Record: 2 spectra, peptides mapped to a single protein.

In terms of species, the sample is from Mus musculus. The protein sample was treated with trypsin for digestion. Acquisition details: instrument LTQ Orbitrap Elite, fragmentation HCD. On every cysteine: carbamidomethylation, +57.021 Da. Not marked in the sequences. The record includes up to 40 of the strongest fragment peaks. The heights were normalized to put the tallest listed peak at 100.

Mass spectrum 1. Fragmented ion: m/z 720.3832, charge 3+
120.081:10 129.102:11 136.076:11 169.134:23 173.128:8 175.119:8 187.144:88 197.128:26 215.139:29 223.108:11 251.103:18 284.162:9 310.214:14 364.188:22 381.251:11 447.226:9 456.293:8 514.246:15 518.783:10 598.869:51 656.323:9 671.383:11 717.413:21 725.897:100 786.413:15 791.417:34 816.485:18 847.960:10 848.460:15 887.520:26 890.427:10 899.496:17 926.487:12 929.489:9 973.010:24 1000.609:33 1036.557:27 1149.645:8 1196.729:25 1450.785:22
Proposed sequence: TLSYLMPGFIHLDSQPLAR
Reliability: 0.99
Ions assigned:
120.081 10 F immonium
129.102 11 none
136.076 11 Y immonium
169.134 23 none
173.128 8 none
175.119 8 y1
187.144 88 a2
197.128 26 b2-H2O
215.139 29 b2
223.108 11 SY-CO internal
251.103 18 SY internal
284.162 9 b3-H2O
310.214 14 none
364.188 22 LSY internal
381.251 11 none
447.226 9 b4-H2O
456.293 8 y4
514.246 15 none
518.783 10 y9++
598.869 51 none
656.323 9 none
671.383 11 y6
717.413 21 none
725.897 100 y13++
786.413 15 y7
791.417 34 y14++
816.485 18 none
847.960 10 y15++
848.460 15 y15++ M+1
887.520 26 none
890.427 10 none
899.496 17 y8
926.487 12 none
929.489 9 y16++
973.010 24 y17++
1000.609 33 none
1036.557 27 y9
1149.645 8 y10
1196.729 25 none
1450.785 22 y13

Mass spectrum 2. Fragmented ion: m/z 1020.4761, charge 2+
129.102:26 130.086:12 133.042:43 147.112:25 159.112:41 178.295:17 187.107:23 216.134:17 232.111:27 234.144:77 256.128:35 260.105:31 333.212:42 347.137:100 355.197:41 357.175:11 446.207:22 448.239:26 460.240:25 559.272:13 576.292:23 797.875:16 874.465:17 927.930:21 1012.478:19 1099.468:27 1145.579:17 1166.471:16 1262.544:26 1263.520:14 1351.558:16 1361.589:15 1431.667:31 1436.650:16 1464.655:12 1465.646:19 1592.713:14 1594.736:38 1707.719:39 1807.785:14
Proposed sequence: SVCVYGGGDRDGQIQDVSK
Reliability: 0.99
Ions assigned:
129.102 26 y1-H2O
130.086 12 y1-NH3
133.042 43 C(cam) immonium
147.112 25 y1
159.112 41 a2
178.295 17 none
187.107 23 b2
216.134 17 y2-H2O
232.111 27 VC-CO internal
234.144 77 y2
256.128 35 none
260.105 31 VC internal
333.212 42 y3
347.137 100 b3
355.197 41 none
357.175 11 IQD internal
446.207 22 b4
448.239 26 y4
460.240 25 none
559.272 13 y5-NH3
576.292 23 y5
797.875 16 y15++
874.465 17 y8
927.930 21 none
1012.478 19 none
1099.468 27 none
1145.579 17 y10
1166.471 16 b11
1262.544 26 none
1263.520 14 none
1351.558 16 b13
1361.589 15 none
1431.667 31 y14
1436.650 16 a14
1464.655 12 b14
1465.646 19 none
1592.713 14 b15
1594.736 38 y15
1707.719 39 b16
1807.785 14 none

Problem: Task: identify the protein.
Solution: RNA helicase (Ddx43, D3Z6P9).

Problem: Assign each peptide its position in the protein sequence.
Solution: TLSYLMPGFIHLDSQPLAR (291-309), SVCVYGGGDRDGQIQDVSK (344-362).

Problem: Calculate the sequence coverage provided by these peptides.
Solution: The coverage comes to 38 of 646 residues, or 6%.